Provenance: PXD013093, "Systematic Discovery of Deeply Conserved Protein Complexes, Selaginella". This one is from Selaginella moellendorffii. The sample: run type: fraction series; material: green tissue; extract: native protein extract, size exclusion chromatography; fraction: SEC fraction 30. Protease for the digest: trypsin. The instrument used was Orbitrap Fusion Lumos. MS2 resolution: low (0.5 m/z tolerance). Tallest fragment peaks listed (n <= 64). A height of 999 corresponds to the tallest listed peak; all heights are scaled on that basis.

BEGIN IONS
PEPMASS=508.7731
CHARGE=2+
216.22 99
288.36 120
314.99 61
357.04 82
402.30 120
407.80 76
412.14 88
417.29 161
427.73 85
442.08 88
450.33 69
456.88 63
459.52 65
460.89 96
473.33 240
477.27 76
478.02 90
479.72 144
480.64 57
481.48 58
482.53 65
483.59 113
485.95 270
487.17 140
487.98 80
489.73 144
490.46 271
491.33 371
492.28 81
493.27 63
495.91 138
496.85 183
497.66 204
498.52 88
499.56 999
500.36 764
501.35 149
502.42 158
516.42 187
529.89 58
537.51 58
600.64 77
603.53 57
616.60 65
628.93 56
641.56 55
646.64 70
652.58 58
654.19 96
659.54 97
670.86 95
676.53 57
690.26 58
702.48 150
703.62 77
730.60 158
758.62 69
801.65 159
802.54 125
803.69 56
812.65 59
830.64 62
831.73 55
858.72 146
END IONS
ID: ASGADVVELR, probability 0.99
PTMs: none
Calculated mass: 1015.5298 Da
Precursor mass error: +1.8 ppm
Backbone bonds with an ion: 7 of 9
Stretches of unproven order: A1-S2, L9-R10
Ions assigned: 499.56 precursor-H2O++ | 473.33 a(6)+ or y(9)++ | 516.42 y(4)+ | 417.29 y(3)+ | 801.65 y(7)+ | 730.60 y(6)+ | 858.72 y(8)+ | 288.36 y(2)+ | 402.30 b(5)+ | 216.22 b(3)+